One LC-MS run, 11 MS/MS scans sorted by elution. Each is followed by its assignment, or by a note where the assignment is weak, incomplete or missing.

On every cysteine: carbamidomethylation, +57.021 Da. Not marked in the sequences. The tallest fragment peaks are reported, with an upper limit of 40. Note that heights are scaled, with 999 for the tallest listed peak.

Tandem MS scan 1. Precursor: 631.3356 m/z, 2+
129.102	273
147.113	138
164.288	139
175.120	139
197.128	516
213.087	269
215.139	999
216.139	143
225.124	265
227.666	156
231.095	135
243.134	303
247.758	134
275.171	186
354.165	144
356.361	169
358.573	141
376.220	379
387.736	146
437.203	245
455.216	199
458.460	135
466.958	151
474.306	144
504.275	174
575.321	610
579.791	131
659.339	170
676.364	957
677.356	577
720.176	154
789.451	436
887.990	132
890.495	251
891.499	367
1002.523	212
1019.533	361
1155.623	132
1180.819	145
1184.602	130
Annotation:
ion	m/z
y1 +K	147.113
y2 +Q	275.171
y3 +T	376.220
y4 +Q	504.275
y5 +A	575.321
y6 +T	676.364
y7 +L	789.451
y8 +T	890.495
y9 +E	1019.533
b2 +EL	243.134
y1-18	129.102
y6-17	659.339
y9-17	1002.523
b2-18	225.124
b3-18	354.165
b4-18	455.216
a2	215.139
Best match: ELETLTAQTQK
Reliability: near certain, 99%
Competing matches: none found

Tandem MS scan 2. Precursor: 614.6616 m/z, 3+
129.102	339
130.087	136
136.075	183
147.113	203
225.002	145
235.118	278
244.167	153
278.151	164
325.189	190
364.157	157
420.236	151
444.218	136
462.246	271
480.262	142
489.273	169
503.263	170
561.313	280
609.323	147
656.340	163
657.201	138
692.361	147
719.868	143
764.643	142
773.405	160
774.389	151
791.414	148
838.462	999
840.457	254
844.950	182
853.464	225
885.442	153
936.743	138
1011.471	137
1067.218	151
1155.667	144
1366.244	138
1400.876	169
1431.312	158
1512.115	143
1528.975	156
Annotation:
ion	m/z
y1 +K	147.113
y2 +M	278.151
y7	838.462
b2 +HP	235.118
b3 +E	364.157
b7	791.414
y1-18	129.102
y1-17	130.087
b7-18	773.405
b7-17	774.389
b8-18^2	444.218
b12-17^2	656.340
internal PNL	325.189
internal PNLH	462.246
internal PNLHV	561.313
Best match: HPELADKNVPNLHVMK
Reliability: very likely, 90%
Competing matches: none found

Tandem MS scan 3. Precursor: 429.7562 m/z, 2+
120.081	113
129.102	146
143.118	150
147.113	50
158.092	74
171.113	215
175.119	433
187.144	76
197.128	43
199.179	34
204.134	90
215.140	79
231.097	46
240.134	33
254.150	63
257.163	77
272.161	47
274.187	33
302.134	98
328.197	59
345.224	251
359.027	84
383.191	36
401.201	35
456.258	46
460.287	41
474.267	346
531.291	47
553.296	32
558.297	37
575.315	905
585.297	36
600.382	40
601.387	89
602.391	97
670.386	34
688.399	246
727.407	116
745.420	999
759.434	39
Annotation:
ion	m/z
y1 +R	175.119
y2 +V	274.187
y3 +A	345.224
y4 +E	474.267
y5 +T	575.315
y6 +L	688.399
y7 +G	745.420
b2 +LG	171.113
y1-17	158.092
y2-17	257.163
y3-17	328.197
y4-18	456.258
y6-18	670.386
y7-18	727.407
a2	143.118
internal LT-28	187.144
internal LT-18	197.128
internal LT	215.140
internal TE	231.097
internal GLT-18	254.150
internal GLT	272.161
internal TEA	302.134
internal GLTE	401.201
Best match: LGLTEAVR
Reliability: near certain, 99%
Competing matches: none found

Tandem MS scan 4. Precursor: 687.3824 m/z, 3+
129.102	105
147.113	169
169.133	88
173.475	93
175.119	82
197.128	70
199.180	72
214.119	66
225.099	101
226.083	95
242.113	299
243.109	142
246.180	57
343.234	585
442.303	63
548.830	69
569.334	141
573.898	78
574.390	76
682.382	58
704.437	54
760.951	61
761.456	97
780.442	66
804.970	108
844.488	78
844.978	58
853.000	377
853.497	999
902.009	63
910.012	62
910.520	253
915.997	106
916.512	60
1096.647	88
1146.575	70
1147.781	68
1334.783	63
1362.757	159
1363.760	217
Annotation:
ion	m/z
y1 +K	147.113
y2 +V	246.180
y3 +P	343.234
y4 +V	442.303
y10^2	573.898
y13^2 +NME	760.951
y15^2 +PS	853.000
y16^2 +N	910.012
b2 +[Acetyl]-AQ	242.113
y1-18	129.102
y15-17^2	844.488
a2	214.119
y13^2 13C	761.456
Best match: [Acetyl]-AQNPSNMEPLRKPLVPVK
Reliability: very likely, 90%
Competing matches: none found

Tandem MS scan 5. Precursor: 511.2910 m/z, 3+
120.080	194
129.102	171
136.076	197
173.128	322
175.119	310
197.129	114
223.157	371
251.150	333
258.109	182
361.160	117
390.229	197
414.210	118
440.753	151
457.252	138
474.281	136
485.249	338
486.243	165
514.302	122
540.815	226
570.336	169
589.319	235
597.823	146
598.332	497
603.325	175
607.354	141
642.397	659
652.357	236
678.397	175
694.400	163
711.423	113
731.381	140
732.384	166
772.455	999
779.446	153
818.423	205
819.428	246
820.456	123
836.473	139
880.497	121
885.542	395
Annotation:
ion	m/z
y5	642.397
y6 +H	779.446
y6^2	390.229
y7 +T	880.497
y7^2	440.753
y9^2 +SI	540.815
y10^2 +N	597.823
b6	652.357
y1-18	129.102
y10-17^2	589.319
a2	197.129
Best match: [Gln->pyro-Glu]-QLLNSITHPEIRK
Reliability: very likely, 90%
Competing matches: none found
Apparently also in the isolation window: REQALLSQELWR (3+, m/z 510.28): y1 175.119, b3 414.210, y3 474.281, b5 598.332, y4 603.325, y5 731.381

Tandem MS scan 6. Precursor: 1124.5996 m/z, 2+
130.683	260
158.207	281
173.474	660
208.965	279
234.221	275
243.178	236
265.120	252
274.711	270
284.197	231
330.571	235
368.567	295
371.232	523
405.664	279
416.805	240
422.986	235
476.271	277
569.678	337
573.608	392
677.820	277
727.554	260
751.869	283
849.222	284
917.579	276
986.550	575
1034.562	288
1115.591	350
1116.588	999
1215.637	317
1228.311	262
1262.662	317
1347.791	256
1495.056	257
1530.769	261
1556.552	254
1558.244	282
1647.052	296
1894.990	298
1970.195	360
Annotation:
ion	m/z
y4	476.271
y9	986.550
y10 +E	1115.591
b3 +EKL	371.232
Best match: EKLCFLDKVEPQATISEIK
Reliability: toss-up, 60%
Competing matches: none found

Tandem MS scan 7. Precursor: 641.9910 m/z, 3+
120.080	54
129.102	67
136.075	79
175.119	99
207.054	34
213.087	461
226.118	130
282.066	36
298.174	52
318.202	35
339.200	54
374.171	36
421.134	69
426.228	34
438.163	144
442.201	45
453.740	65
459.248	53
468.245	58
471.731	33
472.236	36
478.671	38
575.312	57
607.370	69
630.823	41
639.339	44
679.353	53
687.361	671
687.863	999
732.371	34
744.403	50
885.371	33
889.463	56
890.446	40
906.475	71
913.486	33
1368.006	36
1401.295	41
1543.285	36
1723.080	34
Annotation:
ion	m/z
y1 +R	175.119
y4 +YLR	607.370
y7 +PSD	906.475
y7^2	453.740
y11^2	687.361
b4	438.163
y7-17	889.463
b4-17	421.134
internal IPQ	339.200
internal PQLE	468.245
internal PSDYLR	732.371
Imm-Y	136.075
y11^2 13C	687.863
Best match: [Gln->pyro-Glu]-QNPDIPQLEPSDYLRR
Reliability: very likely, 90%
Competing matches: none found

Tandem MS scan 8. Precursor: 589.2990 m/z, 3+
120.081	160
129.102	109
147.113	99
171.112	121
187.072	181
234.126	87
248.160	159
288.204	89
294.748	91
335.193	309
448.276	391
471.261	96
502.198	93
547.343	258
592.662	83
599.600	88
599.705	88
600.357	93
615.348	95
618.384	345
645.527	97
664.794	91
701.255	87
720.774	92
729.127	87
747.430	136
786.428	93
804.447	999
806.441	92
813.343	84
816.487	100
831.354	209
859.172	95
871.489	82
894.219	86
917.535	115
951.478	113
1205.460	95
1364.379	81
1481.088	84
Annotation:
ion	m/z
y1 +K	147.113
y2 +T	248.160
y3 +S	335.193
y4 +I	448.276
y5 +V	547.343
y6 +A	618.384
y7 +E	747.430
y8 +G	804.447
y9 +L	917.535
y8-18	786.428
b8-18	831.354
a2	129.102
internal LG	171.112
internal GE	187.072
Imm-F	120.081
Best match: VGEGFEETLGEAVISTK
Reliability: toss-up, 50%
Competing matches: VGEGFEETLGEAVLSTK - toss-up, 50%

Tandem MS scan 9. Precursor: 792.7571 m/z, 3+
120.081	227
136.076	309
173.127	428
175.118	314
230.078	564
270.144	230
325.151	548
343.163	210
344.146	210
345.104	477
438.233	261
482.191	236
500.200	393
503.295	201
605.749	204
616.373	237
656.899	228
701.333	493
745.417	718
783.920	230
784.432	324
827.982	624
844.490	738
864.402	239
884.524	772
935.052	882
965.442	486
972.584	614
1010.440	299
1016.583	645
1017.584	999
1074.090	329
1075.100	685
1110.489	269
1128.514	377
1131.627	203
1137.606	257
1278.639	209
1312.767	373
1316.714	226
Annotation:
ion	m/z
y1 +R	175.118
y11	1312.767
y14^2 +SVR	827.982
y15^2 +L	884.524
y16^2 +T	935.052
y17^2 +Y	1016.583
y18^2 +D	1074.090
y19^2 +D	1131.627
b2 +ND	230.078
b3 +D	345.104
internal NEV-18	325.151
internal NEV	343.163
Imm-Y	136.076
Best match: NDDYTLSVRPPVYLNEVILR
Reliability: very likely, 90%
Competing matches: none found

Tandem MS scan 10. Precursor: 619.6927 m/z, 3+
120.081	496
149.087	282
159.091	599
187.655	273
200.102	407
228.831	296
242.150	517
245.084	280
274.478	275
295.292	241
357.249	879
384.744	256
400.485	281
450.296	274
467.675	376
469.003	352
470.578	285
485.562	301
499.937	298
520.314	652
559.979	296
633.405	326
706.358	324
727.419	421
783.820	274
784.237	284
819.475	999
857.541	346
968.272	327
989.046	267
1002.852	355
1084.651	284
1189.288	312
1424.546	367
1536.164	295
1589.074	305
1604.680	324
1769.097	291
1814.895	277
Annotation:
ion	m/z
y3 +PIK	357.249
y4 +Y	520.314
y5 +I	633.405
y6 +W	819.475
b2 +LQ	242.150
Imm-W	159.091
Best match: LQQVGTVAQLWIYPIK
Reliability: very likely, 90%
Competing matches: none found

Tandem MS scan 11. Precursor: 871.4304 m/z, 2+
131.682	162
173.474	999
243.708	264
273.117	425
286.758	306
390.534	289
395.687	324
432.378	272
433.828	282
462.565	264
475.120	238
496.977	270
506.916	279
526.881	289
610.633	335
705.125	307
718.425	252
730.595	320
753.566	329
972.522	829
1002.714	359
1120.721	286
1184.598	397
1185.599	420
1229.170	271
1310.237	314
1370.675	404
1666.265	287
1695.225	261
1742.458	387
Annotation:
ion	m/z
y8	972.522
y10 +PD	1184.598
y11 +W	1370.675
b3 +NSA	273.117
y10 13C	1185.599
Best match: NSAVWPDPEVFDPLR
Reliability: very likely, 90%
Competing matches: none found

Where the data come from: The sample was prepared from Mus musculus. Ribosome-enriched fractions briefly run into 1D SDS gel, reduced (DTT), alkylated (iodoacetamide), in-gel trypsin digested; nano-LC on 500 mm x 75 µm C18 column (Ultimate 3000) with Orbitrap Fusion, DDA and DIA acquisition. Recorded for this sample: strain: CD-1 IGS. Proteins were proteolysed with trypsin. Analysis was carried out on Orbitrap Fusion.